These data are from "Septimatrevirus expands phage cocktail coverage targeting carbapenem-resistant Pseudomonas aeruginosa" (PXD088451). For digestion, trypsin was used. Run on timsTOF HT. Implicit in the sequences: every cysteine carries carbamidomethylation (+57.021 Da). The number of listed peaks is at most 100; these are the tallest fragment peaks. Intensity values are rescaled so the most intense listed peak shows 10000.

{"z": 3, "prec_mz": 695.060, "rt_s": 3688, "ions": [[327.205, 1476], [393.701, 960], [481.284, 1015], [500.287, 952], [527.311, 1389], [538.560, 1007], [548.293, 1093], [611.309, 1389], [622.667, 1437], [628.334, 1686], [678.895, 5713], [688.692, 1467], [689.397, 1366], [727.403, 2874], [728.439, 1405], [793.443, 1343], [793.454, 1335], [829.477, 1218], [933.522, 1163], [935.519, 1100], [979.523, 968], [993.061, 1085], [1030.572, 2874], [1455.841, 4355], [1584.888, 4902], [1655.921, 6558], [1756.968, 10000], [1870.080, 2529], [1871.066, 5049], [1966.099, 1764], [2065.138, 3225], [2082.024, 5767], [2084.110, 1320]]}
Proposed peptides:
- VNLTAEVGLRPPPAPAPQQK (prob. 0.90)
Chemical formula: C93H155N27O27 | Calculated monoisotopic mass: 2082.1586 Da | Intensity explained: 65% | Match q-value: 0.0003 | Stretches of unproven order: V1-N2, G8-R10, P12-A16, P17-K20
Interpreted peaks: 1756.968 y17; 1655.921 y16; 678.895 y13²⁺; 1584.888 y15; 1455.841 y14; 727.403 b7; 1030.572 y10; 1870.080 y18; 1966.099 y19-H2O; 628.334 b6; 327.205 b3; 728.439 y14²⁺; 527.311 b10²⁺; 611.309 b6-NH3; 689.397 p-NH3³⁺; 933.522 y9; 481.284 b5-H2O; 500.287 y4